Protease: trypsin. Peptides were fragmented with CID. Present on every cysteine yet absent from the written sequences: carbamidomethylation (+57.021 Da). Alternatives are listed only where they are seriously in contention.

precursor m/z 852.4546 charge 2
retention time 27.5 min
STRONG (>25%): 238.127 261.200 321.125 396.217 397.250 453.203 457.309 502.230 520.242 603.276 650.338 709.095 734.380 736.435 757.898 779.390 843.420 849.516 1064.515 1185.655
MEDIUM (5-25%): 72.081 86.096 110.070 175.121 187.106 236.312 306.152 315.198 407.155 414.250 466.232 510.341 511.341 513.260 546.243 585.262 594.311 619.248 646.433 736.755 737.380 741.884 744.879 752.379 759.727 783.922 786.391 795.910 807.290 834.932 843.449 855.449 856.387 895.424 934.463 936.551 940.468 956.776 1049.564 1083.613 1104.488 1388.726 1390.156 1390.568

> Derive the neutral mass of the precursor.
Taking the proton mass 1.00728 off the m/z and then multiplying by 2 gives 1702.895 Da.

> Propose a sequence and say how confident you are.
LSDGFTFSIPELHLK (99%)

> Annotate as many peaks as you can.
736.435 → y6
520.242 → b5
779.390 → b14^2
397.250 → y3
849.516 → y7
502.230 → b5-H2O
603.276 → b6-H2O
936.551 → y8
407.155 → internal SDGF
86.096 → imm L/I
843.449 → p-H2O^2
110.070 → imm H
1083.613 → y9
795.910 → y14^2
510.341 → y4